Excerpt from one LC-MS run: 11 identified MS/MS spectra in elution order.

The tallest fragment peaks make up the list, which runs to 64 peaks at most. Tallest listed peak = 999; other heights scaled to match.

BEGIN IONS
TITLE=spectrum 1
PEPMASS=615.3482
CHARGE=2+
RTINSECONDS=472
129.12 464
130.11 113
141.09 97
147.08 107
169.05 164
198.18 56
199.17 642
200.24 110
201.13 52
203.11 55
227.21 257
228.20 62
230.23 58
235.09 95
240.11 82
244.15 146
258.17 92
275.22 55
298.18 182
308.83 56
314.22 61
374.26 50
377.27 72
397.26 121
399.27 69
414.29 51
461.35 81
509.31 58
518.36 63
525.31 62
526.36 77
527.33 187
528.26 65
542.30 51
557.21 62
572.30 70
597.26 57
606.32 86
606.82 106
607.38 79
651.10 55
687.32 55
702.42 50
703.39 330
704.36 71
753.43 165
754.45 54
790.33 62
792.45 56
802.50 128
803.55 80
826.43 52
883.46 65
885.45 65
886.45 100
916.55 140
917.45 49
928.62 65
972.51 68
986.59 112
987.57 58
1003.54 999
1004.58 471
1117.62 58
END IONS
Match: IISNVNQSVQK (99%)
Modifications: none
Calculated monoisotopic mass: 1228.6776 Da
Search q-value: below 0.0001
Organism: Nitrosopumilus maritimus
Explained peaks:
y1	147.08
y2	275.22
y3	374.26
y4	461.35
y6	703.39
y7	802.50
y8	916.55
y9	1003.54
b2	227.21
b3	314.22
b5	527.33
y1-H2O	129.12
y2-NH3	258.17
y5-NH3	572.30
y9-NH3	986.59
b5-H2O	509.31
a2	199.17
p-H2O 2+	606.32
b5 13C	528.26
y6 13C	704.36
y7 13C	803.55
y8 13C	917.45
y9-NH3 13C	987.57
y9 13C	1004.58

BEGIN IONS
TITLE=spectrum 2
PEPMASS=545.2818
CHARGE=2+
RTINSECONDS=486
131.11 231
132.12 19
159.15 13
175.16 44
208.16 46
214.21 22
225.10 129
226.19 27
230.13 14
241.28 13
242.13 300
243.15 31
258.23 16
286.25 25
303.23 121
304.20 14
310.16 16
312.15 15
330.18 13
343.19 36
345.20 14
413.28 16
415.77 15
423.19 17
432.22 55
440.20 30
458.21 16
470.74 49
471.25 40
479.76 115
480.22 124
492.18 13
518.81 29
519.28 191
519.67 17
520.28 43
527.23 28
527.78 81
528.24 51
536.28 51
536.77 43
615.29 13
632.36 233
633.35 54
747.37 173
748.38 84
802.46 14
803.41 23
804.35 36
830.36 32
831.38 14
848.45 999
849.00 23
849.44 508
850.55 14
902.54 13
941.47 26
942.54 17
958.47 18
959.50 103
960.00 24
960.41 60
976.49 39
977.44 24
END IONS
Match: LQTDLSEQR (99%)
Modifications: none
Calculated monoisotopic mass: 1088.5462 Da
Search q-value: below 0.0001
Organism: Nitrosopumilus maritimus
Explained peaks:
y1	175.16
y2	303.23
y3	432.22
y4	519.28
y5	632.36
y6	747.37
y7	848.45
y8	976.49
b2	242.13
b3	343.19
b4	458.21
y2-NH3	286.25
y7-H2O	830.36
y8-NH3	959.50
y8-H2O 2+	479.76
b2-NH3	225.10
b4-H2O	440.20
a2	214.21
p-H2O 2+	536.28
y5 13C	633.35
y6 13C	748.38
y8 13C	977.44

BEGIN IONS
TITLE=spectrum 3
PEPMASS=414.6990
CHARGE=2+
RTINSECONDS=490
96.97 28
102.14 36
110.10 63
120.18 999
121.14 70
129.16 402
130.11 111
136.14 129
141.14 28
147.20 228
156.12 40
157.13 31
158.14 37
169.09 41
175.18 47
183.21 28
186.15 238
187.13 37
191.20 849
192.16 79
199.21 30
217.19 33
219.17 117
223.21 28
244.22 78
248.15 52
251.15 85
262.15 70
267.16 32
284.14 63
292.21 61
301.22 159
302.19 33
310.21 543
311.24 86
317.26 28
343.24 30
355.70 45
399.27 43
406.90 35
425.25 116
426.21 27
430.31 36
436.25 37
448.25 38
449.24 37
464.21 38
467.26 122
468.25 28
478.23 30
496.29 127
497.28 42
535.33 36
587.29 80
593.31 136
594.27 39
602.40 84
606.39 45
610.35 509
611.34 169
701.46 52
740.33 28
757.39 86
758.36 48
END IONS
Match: AFNADYK (99%)
Modifications: none
Calculated monoisotopic mass: 827.3814 Da
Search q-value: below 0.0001
Organism: Nitrosopumilus maritimus
Explained peaks:
y1	147.20
y2	310.21
y3	425.25
y4	496.29
y5	610.35
y6	757.39
b2	219.17
y1-H2O	129.16
y2-H2O	292.21
y4-H2O	478.23
y5-NH3	593.31
y6-NH3	740.33
a2	191.20
immonium F	120.18
immonium Y	136.14
y3 13C	426.21
y4 13C	497.28
y5-NH3 13C	594.27
y5 13C	611.34
y6 13C	758.36

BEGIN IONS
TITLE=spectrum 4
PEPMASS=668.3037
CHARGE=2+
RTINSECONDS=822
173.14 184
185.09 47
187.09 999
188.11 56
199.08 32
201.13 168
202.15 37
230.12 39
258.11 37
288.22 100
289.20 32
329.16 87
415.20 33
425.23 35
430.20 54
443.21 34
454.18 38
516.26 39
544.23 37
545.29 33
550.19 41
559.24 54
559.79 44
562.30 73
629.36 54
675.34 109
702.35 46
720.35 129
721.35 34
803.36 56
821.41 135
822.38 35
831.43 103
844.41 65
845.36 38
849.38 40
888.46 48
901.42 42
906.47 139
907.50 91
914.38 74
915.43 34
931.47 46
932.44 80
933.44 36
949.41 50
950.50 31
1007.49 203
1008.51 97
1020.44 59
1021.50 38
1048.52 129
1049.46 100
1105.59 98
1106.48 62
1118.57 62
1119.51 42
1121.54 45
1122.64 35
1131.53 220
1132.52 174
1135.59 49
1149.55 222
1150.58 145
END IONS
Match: AEQTGGYHGFTPA (99%)
Modifications: none
Calculated monoisotopic mass: 1334.5891 Da
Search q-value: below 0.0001
Organism: Nitrosopumilus maritimus
Explained peaks:
y2	187.09
y3	288.22
y6	629.36
y8	849.38
y8 2+	425.23
y9	906.47
y10	1007.49
y11	1135.59
b2	201.13
b3	329.16
b4	430.20
b6	544.23
b8	844.41
b9	901.42
b10	1048.52
b11	1149.55
y8-H2O	831.43
y9-H2O	888.46
y11-NH3	1118.57
b11-H2O	1131.53
a2	173.14
a11	1121.54
b8 13C	845.36
y9 13C	907.50
y10 13C	1008.51
b10 13C	1049.46
y11-NH3 13C	1119.51
b11 13C	1150.58

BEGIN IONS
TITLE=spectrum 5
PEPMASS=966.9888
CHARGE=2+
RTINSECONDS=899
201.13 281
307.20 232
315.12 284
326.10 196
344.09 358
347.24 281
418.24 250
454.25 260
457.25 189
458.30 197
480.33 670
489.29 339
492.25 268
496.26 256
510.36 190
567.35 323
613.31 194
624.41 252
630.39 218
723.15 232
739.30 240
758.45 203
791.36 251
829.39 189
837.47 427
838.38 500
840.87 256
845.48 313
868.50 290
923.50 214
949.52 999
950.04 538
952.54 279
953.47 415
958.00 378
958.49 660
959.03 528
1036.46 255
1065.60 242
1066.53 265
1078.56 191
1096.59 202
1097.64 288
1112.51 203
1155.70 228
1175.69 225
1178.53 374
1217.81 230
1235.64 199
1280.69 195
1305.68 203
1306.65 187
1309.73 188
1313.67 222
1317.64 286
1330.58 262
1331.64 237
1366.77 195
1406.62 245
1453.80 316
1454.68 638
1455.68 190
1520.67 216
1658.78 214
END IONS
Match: KDVHSSTIIDGYQAAAEK (99%)
Modifications: none
Calculated monoisotopic mass: 1931.9589 Da
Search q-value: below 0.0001
Organism: Nitrosopumilus maritimus
Explained peaks:
y3	347.24
y4	418.24
y5	489.29
y8	837.47
y9	952.54
y10	1065.60
y11	1178.53
y13	1366.77
y14	1453.80
y16 2+	845.48
b4	480.33
b5	567.35
b8	868.50
b10	1096.59
b13 2+	723.15
b14 2+	758.45
b3-NH3	326.10
b10-H2O	1078.56
a3	315.12
p-H2O 2+	958.00

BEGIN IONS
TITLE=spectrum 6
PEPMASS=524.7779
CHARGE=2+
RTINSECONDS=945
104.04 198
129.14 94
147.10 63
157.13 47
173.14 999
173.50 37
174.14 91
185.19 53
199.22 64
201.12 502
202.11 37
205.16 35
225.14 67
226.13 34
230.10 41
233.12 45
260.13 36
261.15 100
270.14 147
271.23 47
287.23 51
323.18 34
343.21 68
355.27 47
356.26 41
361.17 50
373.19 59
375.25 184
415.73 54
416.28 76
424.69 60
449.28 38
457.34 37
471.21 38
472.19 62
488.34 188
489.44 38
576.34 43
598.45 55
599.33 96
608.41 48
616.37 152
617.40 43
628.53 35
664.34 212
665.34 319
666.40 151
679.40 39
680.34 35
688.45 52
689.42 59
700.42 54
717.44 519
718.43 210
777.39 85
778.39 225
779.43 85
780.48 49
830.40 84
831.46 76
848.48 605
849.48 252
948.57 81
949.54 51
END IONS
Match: SLMTQLNNK (99%)
Modifications: none
Calculated monoisotopic mass: 1047.5383 Da
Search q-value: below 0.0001
Organism: Nitrosopumilus maritimus
Explained peaks:
y1	147.10
y2	261.15
y3	375.25
y4	488.34
y5	616.37
y6	717.44
y7	848.48
b2	201.12
y1-H2O	129.14
y4-NH3	471.21
y5-NH3	599.33
y6-NH3	700.42
y7-H2O	830.40
a2	173.14
immonium M	104.04
y4 13C	489.44
y5 13C	617.40
y6 13C	718.43
y7 13C	849.48

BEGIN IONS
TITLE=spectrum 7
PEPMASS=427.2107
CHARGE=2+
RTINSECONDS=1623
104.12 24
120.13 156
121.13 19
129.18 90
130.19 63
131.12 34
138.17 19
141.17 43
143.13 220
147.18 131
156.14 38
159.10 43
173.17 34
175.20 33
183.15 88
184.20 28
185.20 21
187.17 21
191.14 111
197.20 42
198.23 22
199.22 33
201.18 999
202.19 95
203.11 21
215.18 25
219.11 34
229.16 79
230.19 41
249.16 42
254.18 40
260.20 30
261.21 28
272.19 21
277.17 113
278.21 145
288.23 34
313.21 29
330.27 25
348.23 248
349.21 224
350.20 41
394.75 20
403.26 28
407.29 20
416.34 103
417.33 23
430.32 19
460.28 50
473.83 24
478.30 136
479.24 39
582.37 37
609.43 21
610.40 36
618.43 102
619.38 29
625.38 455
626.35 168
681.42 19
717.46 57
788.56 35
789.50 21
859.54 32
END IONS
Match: DLFEAMK (99%)
Modifications: none
Calculated monoisotopic mass: 852.4051 Da
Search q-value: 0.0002
Organism: Nitrosopumilus maritimus
Explained peaks:
y1	147.18
y2	278.21
y3	349.21
y4	478.30
y5	625.38
y5 2+	313.21
b2	229.16
y1-H2O	129.18
y2-H2O	260.20
y4-H2O	460.28
a2	201.18
a3	348.23
immonium M	104.12
immonium F	120.13
y3 13C	350.20
y4 13C	479.24
y5 13C	626.35

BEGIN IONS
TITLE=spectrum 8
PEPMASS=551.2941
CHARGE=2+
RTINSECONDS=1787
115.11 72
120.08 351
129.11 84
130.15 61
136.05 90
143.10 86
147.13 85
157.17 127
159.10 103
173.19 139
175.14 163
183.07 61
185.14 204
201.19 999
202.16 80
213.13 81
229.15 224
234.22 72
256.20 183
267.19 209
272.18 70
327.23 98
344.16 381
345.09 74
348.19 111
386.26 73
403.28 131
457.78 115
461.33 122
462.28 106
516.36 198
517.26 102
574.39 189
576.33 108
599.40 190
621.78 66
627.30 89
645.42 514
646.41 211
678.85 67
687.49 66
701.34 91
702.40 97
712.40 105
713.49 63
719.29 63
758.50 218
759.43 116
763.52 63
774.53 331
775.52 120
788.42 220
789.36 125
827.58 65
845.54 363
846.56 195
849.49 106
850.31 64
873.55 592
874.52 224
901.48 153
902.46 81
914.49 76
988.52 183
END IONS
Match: DLDIEIVER (99%)
Modifications: none
Calculated monoisotopic mass: 1100.5714 Da
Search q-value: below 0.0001
Organism: Nitrosopumilus maritimus
Explained peaks:
y1	175.14
y3	403.28
y4	516.36
y5	645.42
y6	758.50
y7	873.55
b2	229.15
b3	344.16
y1-H2O	157.17
y3-NH3	386.26
a2	201.19
y5 13C	646.41
y6 13C	759.43
y7 13C	874.52

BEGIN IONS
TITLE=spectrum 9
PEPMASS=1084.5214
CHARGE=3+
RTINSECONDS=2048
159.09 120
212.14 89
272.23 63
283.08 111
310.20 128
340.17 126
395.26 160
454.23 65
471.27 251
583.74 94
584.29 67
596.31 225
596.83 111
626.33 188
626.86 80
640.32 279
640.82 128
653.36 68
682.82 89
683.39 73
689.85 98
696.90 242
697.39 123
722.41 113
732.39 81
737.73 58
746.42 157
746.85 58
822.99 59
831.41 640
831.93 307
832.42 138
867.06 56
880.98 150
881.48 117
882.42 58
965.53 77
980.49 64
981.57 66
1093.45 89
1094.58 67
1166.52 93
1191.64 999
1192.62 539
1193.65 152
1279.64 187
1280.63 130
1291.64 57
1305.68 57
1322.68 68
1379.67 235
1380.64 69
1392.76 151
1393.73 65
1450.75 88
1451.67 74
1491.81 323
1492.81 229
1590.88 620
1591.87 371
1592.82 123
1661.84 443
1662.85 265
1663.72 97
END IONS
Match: WLDEQNEHNILVVPNAGMPENEGGQAVYK (90%)
Modifications: none
Calculated monoisotopic mass: 3250.5353 Da
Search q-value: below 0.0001
Organism: Nitrosopumilus maritimus
Explained peaks:
y2	310.20
y7	722.41
y11	1191.64
y11 2+	596.31
y13	1379.67
y14	1450.75
y16	1661.84
y16 2+	831.41
y17 2+	880.98
b9	1166.52
b9 2+	583.74
b10	1279.64
b10 2+	640.32
b11	1392.76
b11 2+	696.90
b12	1491.81
b12 2+	746.42
b13	1590.88
y12-NH3	1305.68
a2	272.23
immonium W	159.09
y11 13C	1192.62
b10 13C	1280.63
y13 13C	1380.64
b11 13C	1393.73
y14 13C	1451.67
b12 13C	1492.81
b13 13C	1591.87
y16 13C	1662.85

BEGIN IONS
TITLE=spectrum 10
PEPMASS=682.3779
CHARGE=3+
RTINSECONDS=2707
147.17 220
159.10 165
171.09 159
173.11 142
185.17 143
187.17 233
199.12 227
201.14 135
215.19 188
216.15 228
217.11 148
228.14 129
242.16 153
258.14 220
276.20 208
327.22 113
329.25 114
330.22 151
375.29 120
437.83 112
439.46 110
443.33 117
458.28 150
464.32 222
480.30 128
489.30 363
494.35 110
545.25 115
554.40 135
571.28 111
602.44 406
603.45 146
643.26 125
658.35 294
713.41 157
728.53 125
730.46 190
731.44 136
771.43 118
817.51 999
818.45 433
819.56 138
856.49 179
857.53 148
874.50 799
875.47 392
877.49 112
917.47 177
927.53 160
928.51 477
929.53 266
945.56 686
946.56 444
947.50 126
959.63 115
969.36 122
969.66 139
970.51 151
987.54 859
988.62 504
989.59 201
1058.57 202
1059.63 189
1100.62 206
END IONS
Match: SKLESLSELLQSQLNVEK (99%)
Modifications: none
Calculated monoisotopic mass: 2044.1052 Da
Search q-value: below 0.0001
Organism: Nitrosopumilus maritimus
Explained peaks:
y1	147.17
y2	276.20
y3	375.29
y4	489.30
y5	602.44
y6	730.46
y7	817.51
y8	945.56
y9	1058.57
b2	216.15
b3	329.25
b4	458.28
b5	545.25
b8	874.50
b8 2+	437.83
b9	987.54
b9 2+	494.35
b10	1100.62
y2-H2O	258.14
y8-H2O	927.53
y8-NH3	928.51
b2-NH3	199.12
b8-H2O	856.49
b6 or b12 2+	658.35
y6-NH3 or b13-H2O 2+	713.41
y5 13C	603.45
y7 13C	818.45
b8 13C	875.47
y8-NH3 13C	929.53
y8 13C	946.56
b9 13C	988.62

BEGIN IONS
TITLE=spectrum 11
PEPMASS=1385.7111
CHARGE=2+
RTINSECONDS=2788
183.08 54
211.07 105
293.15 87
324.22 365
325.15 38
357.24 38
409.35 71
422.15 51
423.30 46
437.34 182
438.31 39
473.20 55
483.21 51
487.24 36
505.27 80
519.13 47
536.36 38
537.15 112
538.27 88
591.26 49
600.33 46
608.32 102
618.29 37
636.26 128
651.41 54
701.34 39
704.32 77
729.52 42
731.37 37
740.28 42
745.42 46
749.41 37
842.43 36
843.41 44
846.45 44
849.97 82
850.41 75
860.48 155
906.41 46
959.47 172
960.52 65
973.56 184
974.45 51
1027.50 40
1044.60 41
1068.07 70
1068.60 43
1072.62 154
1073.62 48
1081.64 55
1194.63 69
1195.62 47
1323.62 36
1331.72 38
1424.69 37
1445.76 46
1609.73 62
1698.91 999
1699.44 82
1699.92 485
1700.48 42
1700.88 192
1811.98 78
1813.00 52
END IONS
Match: YEEDVPILIPGVNDEQVELIETQK (99%)
Modifications: none
Calculated monoisotopic mass: 2769.3960 Da
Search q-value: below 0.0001
Organism: Nitrosopumilus maritimus
Explained peaks:
y4	505.27
y6	731.37
y7	860.48
y11	1331.72
y12	1445.76
y15	1698.91
y15 2+	849.97
y19 2+	1068.07
b2	293.15
b3	422.15
b4	537.15
b5	636.26
b7	846.45
b9	1072.62
y4-H2O	487.24
y5-H2O	600.33
y7-H2O	842.43
y7-NH3	843.41
b4-H2O	519.13
a5	608.32
a9	1044.60
b8 or y8	959.47
b9 13C	1073.62

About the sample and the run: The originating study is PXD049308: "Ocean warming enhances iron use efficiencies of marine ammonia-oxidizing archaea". In terms of species, the sample is from Nitrosopumilus maritimus SCM1. The sample: strain: SCM1; material: whole cells; medium: trace metal clean medium with 1 mM ammonia. Proteolytic enzyme: trypsin. Data acquired on Orbitrap Fusion. Low-resolution MS/MS; allow 0.5 m/z on fragment masses.